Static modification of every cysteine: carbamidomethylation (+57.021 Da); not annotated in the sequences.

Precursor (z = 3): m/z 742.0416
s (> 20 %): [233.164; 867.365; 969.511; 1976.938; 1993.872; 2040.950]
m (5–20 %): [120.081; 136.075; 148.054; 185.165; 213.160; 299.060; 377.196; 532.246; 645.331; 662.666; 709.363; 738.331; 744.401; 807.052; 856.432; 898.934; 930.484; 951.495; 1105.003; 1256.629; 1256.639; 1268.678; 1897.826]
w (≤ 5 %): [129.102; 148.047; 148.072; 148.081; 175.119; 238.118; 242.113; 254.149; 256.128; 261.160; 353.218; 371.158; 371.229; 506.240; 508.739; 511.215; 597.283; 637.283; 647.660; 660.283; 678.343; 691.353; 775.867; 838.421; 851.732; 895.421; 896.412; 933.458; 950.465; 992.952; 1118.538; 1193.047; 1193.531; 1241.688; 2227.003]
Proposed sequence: TNHTVVSASAPGTAWVLGNADR
Conf.: 90%
Close rivals: n/a
Mods: none | Molecular formula: C95H150N30O32 | Calculated monoisotopic mass: 2223.1032 Da | Precursor mass error: -0.1 ppm | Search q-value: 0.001 | Source protein: SH2 domain-containing protein 2A (Sh2d2a, Q9QXK9) | Neutral mass: 2223.103 Da
Fragment matches: 930.484 y8 | 532.246 y5 | 1256.639 y12 | 645.331 y6 | 744.401 y7 | 238.118 y4^2 | 838.421 b17-17^2 | 175.119 y1 | 950.465 b10-18

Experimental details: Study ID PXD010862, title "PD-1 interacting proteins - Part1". The sample analysed here came from Mus musculus. The study identifies proteins interacting with the coinhibitory receptor PD-1 in primary mouse CD4+ effector T cells by affinity purification of endogenously Twin-Strep-tagged PD-1 followed by mass spectrometry. Cells from PD-1-OST knock-in mice and from wild-type control mice were left unstimulated or treated with pervanadate for 2, 5 or 15 min, in three independent biological replicates. Protein cleavage by trypsin. The measurements were made on Orbitrap Fusion Lumos. The software merged each recognised isotope cluster into one peak at charge 1.